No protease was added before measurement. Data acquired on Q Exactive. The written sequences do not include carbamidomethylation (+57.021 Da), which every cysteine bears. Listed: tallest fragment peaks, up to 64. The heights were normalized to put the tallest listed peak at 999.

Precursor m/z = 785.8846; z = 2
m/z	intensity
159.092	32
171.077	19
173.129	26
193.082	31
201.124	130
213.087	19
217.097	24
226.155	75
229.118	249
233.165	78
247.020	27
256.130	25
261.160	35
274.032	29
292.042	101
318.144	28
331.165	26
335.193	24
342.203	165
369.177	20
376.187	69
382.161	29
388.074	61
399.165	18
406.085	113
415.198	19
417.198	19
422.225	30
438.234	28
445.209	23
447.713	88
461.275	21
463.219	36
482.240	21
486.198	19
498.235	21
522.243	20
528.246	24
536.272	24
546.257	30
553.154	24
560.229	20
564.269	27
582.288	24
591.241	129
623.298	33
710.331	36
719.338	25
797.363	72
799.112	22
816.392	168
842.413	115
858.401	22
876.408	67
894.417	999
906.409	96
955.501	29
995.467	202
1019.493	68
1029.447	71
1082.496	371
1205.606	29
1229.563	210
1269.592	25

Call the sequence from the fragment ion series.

For precursor m/z 785.8846 and charge 2+: neutral mass 1569.755 Da.

Reading the y ions from the C-terminus, with water plus a proton (19.018) as the start:
y 335.193: +316.175 = a gap of unknown composition
y 422.225: +87.032 = S
y 536.272: +114.047 = N
y 623.298: +87.026 = S
y 710.331: +87.033 = S
y 797.363: +87.032 = S
y 894.417: +97.054 = P
y 995.467: +101.050 = T
y 1082.496: +87.029 = S
y 1229.563: +147.067 = F
Step from the final y ion to the whole peptide (MH+): 341.20 = a gap of unknown composition

b series (read from the N-terminus; start 1.007, a proton):
b2 229.118: +228.111 = possibly D + L/I, or E + V, or M + P
b3 342.203: +113.085 = L/I

Reading, N- to C-terminus: <228.111>LFSTPSSSNS<316.175> (unresolved stretches are given as masses). Mass does not tell L from I, so L stands for either.

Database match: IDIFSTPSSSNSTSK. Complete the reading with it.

Gap 228.111 -> ID (228.111)
Gap 316.175 -> TSK (316.175)
The whole peptide comes to 1569.752 Da, against 1569.755 measured.

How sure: near certain
Matched peaks:
ion	m/z
a2	201.124
b2	229.118
internal-IF-CO	233.165
internal-IF	261.160
y3	335.193
b3	342.203
internal-DIF	376.187
y4	422.225
y9 2+	447.713
internal-DIFS	463.219
y10 2+	498.235
y5	536.272
internal-PSSSNS	560.229
y6	623.298
y7	710.331
y8	797.363
y9-H2O	876.408
y9	894.417
y10	995.467
y11	1082.496
y12	1229.563